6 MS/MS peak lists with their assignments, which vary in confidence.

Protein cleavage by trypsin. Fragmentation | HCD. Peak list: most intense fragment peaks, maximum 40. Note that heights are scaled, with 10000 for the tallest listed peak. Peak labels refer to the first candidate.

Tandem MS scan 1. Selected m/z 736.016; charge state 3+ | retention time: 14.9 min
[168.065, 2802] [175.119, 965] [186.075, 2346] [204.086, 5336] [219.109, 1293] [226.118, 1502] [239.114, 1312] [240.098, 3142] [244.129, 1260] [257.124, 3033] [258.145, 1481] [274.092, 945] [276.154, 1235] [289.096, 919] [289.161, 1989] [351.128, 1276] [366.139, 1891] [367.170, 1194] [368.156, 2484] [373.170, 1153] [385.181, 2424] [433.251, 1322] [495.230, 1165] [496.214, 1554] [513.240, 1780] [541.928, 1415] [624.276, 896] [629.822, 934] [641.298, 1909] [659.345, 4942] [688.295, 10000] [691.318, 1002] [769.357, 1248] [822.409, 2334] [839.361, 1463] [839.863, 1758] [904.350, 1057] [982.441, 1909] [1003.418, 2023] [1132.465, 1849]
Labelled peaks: 239.11 -> b2-H2O | 240.10 -> b2-NH3 | 257.12 -> b2 | 258.15 -> y3-H2O | 276.15 -> y3 | 367.17 -> b3-H2O | 368.16 -> b3-NH3 | 385.18 -> b3 | 495.23 -> b4-H2O | 496.21 -> b4-NH3 | 513.24 -> b4 | 624.28 -> b5-NH3 | 641.30 -> b5 | 769.36 -> b6
Assignment: QQQQQQQQQQQQQQHSAV (90%)

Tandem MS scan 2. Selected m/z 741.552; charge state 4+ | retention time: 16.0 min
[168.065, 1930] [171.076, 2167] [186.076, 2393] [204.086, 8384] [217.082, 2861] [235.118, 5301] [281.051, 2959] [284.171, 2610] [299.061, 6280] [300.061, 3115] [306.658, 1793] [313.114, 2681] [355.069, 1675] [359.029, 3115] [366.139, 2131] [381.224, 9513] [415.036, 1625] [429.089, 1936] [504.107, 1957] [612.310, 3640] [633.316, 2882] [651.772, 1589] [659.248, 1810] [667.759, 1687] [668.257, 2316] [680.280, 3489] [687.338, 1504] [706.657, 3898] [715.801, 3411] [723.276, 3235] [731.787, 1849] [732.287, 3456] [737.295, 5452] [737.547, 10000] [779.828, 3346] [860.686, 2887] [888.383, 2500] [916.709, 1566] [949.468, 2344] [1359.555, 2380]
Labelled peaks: 217.08 -> b2 | 284.17 -> y2 | 313.11 -> b3-H2O | 381.22 -> y3 | 651.77 -> y13^2+ | 659.25 -> b17-NH3^2+ | 667.76 -> b17^2+ | 668.26 -> b17^2+ iso1 | 680.28 -> y14^2+ | 715.80 -> y15^2+ | 723.28 -> b19-NH3^2+ | 731.79 -> b19^2+ | 737.30 -> prec-NH3^4+ | 737.55 -> prec-NH3^4+ iso1 | 779.83 -> y17^2+ | 888.38 -> y7 | 1359.56 -> y14
Assignment: TDNAGD(-18.01)QHGGGGGGGGGAGAAGGGGGGENYDDPHK (15%); else TD(-18.01)NAGDQHGGGGGGGGGAGAAGGGGGGENYDDPHK (15%)
Same sequence; the site is what is uncertain.

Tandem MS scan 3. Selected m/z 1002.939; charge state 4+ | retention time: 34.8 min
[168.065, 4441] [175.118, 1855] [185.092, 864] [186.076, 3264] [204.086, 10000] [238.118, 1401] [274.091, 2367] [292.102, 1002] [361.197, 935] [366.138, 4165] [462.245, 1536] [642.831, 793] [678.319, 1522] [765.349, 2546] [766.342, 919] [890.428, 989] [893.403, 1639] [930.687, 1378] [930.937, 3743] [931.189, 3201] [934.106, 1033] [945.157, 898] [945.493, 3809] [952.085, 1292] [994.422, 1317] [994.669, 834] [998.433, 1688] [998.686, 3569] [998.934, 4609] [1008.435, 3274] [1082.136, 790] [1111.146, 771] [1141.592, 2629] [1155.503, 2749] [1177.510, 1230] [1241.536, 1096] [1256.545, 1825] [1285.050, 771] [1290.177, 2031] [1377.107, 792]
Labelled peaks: 175.12 -> y1 | 361.20 -> y2 | 462.25 -> y3 | 678.32 -> y5 | 765.35 -> y6 | 893.40 -> y7 | 952.09 -> b25^3+ | 998.43 -> prec-H2O^4+ | 998.69 -> prec-NH3^4+ | 998.93 -> prec-NH3^4+ iso1 | 1008.44 -> y8 | 1082.14 -> b28^3+ | 1111.15 -> b29^3+ | 1155.50 -> y9 | 1256.55 -> y10 | 1377.11 -> b24^2+
Assignment: MTVSHLWFDN(+0.98)HIHTADTTEDQSGQTFDQSSETWR (50%); else MTVSHLWFDNHIHTADTTEDQ(+0.98)SGQTFDQSSETWR (5%); else MTVSHLWFDNHIHTADTTEDQSGQ(+0.98)TFDQSSETWR (5%)
Same sequence; the site is what is uncertain.

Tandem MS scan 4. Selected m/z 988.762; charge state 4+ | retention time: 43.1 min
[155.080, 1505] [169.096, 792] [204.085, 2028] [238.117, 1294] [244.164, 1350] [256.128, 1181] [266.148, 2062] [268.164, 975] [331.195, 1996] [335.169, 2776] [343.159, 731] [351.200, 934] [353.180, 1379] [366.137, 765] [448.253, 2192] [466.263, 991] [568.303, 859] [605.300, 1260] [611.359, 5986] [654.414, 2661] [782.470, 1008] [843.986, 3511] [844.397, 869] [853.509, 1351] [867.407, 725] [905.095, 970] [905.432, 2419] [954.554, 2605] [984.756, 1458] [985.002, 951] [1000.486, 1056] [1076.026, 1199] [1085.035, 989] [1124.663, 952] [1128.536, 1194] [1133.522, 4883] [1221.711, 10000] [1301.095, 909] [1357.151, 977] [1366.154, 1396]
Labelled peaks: 155.08 -> PG internal | 169.10 -> PA internal | 238.12 -> b3-H2O | 244.16 -> y2 | 256.13 -> b3 | 266.15 -> PPA internal | 268.16 -> LPG internal | 331.20 -> y3 | 343.16 -> b4 | 353.18 -> PPAS internal | 466.26 -> PPASL internal | 568.30 -> PGLTAQ internal | 605.30 -> PPGPQQ internal | 611.36 -> y12^2+ | 654.41 -> y6 | 782.47 -> y7 | 843.99 -> y17^2+ | 853.51 -> y8 | 954.55 -> y9 | 1124.66 -> y11 | 1133.52 -> b22^2+ | 1221.71 -> y12 | 1301.10 -> b26-NH3^2+ | 1357.15 -> b27-H2O^2+ | 1366.15 -> b27^2+
Assignment: SPASSSLPAFLPTTHS(+79.97)PPGPQQPPASLPGLTAQPLLSPK (45%); else SPASSS(+79.97)LPAFLPTTHSPPGPQQPPASLPGLTAQPLLSPK (20%); else SPASS(+79.97)SLPAFLPTTHSPPGPQQPPASLPGLTAQPLLSPK (5%)
Same sequence; the site is what is uncertain.

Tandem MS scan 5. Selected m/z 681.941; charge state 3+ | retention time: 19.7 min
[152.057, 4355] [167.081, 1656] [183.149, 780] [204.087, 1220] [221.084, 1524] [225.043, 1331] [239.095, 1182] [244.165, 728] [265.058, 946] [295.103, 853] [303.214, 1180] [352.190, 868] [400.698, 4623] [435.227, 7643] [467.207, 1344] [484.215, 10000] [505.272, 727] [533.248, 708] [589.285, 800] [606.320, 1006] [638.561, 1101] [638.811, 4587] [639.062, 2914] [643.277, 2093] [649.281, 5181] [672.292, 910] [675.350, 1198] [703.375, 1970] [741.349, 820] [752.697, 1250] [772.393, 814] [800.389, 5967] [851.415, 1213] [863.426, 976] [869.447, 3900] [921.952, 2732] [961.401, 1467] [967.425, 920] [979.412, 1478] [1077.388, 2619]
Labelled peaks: 265.06 -> S(+79.97)P internal | 303.21 -> y2 | 352.19 -> y6^2+ | 435.23 -> y8-H3PO4^2+ | 484.22 -> y8^2+ | 505.27 -> y4 | 589.29 -> y10^2+ | 606.32 -> y5 | 649.28 -> prec-H3PO4^3+ | 703.38 -> y6 | 772.39 -> y7-H3PO4 | 869.45 -> y8-H3PO4 | 967.43 -> y8 | 979.41 -> b9-H3PO4 | 1077.39 -> b9
Assignment: T(+79.97)SSKESS(+79.97)PIPS(+79.97)PTSDRK (15%); else TSSKES(+79.97)S(+79.97)PIPS(+79.97)PTSDRK (15%); else TS(+79.97)SKESS(+79.97)PIPS(+79.97)PTSDRK (10%); else TSS(+79.97)KESS(+79.97)PIPS(+79.97)PTSDRK (10%)
Same sequence; the site is what is uncertain.

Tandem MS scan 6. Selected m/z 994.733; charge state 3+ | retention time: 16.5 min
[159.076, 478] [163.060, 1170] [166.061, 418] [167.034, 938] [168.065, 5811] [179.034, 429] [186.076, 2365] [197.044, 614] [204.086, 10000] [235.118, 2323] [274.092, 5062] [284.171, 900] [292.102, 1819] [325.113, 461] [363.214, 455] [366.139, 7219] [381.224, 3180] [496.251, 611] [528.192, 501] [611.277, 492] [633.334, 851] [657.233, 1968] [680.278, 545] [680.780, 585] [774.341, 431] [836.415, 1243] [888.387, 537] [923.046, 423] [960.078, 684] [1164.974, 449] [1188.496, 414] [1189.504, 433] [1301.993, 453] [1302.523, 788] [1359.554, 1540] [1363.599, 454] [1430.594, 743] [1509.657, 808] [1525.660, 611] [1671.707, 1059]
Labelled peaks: 284.17 -> y2 | 363.21 -> y3-H2O | 381.22 -> y3 | 496.25 -> y4 | 611.28 -> y5 | 680.28 -> y14^2+ | 680.78 -> y14^2+ iso1 | 774.34 -> y6 | 888.39 -> y7 | 1188.50 -> y11 | 1189.50 -> y11 iso1 | 1302.52 -> y13 | 1359.55 -> y14 | 1430.59 -> y15
Assignment: TDN(+0.98)AGDQHGGGGGGGGGAGAAGGGGGGENYDDPHK (70%); else TDNAGDQ(+0.98)HGGGGGGGGGAGAAGGGGGGENYDDPHK (15%)
Same sequence; the site is what is uncertain.